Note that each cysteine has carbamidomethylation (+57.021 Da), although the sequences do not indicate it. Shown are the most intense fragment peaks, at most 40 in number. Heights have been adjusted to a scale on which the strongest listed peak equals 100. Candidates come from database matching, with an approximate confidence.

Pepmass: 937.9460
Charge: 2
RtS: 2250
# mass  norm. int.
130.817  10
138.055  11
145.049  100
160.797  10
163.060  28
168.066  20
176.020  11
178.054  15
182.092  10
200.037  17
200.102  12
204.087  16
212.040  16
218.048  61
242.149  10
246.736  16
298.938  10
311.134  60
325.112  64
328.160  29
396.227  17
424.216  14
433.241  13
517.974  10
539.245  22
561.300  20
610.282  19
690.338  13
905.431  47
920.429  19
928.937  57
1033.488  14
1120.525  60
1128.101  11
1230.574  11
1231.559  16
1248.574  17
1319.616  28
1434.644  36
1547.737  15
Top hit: QAQLDAQSQSQEQANTK - very high, 99%
Modified residues: none
Precursor error: +0.5 ppm
Explained intensity: 53%
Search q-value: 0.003
Organism: Drosophila melanogaster
Order not fixed by the main ion series: Q1-A2, S10-Q11, A14-K17
Peak labels:
182.092,b2-H2O
200.102,b2
242.149,internal QL
311.134,b3-NH3
328.160,b3
424.216,b4-NH3
433.241,y4
539.245,b5-NH3
561.300,y5
610.282,b6-NH3
690.338,y6
905.431,y8
928.937,parent-H2O^2+
1033.488,y9
1120.525,y10
1230.574,y11-H2O
1231.559,y11-NH3
1248.574,y11
1319.616,y12
1434.644,y13
1547.737,y14

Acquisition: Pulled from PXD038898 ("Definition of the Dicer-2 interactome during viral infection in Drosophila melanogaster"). This one is from Drosophila melanogaster. Conditions of this sample: material: whole adult flies; extract: anti-GFP immunoprecipitate. Cleavage enzyme: trypsin. MS instrument: Q Exactive.